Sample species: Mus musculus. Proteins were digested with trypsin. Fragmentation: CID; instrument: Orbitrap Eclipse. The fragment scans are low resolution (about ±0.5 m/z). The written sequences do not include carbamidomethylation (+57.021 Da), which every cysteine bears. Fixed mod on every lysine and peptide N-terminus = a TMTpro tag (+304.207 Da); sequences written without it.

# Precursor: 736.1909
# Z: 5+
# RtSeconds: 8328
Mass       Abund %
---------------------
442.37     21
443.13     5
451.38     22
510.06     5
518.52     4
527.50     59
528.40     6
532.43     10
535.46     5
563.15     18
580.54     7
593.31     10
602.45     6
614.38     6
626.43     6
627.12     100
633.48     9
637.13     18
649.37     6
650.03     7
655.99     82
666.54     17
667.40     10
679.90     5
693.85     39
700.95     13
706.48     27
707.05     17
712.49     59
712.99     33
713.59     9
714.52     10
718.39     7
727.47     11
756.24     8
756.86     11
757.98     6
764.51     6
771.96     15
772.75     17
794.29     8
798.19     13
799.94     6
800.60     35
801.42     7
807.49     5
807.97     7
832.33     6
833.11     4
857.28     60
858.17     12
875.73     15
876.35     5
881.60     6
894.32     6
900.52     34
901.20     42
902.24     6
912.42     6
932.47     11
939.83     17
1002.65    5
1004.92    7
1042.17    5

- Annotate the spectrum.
  442.37: y(2)^2
451.38: y(1)
527.50: y(4)^2
535.46: b(2)
563.15: y(5)^2
655.99: y(13)^3
666.54: b(3)
712.49: y(15)^3
798.19: y(9)^2
800.60: b(11)^2
857.28: b(12)^2
900.52: b(13)^2
939.83: y(12)^2 or b(14)-H2O^2

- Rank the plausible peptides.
  MVMPSWFDLMGLSPDAPEDEAGIKK
Match probability: 0.99
Competing matches: none

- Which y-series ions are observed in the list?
  y1, y2, y4, y5, y9, y13 and y15.

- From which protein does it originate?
  Acyl-protein thioesterase 2 (Lypla2, Q9WTL7), residues 70 to 94.

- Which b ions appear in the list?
  b2, b3, b11, b12 and b13.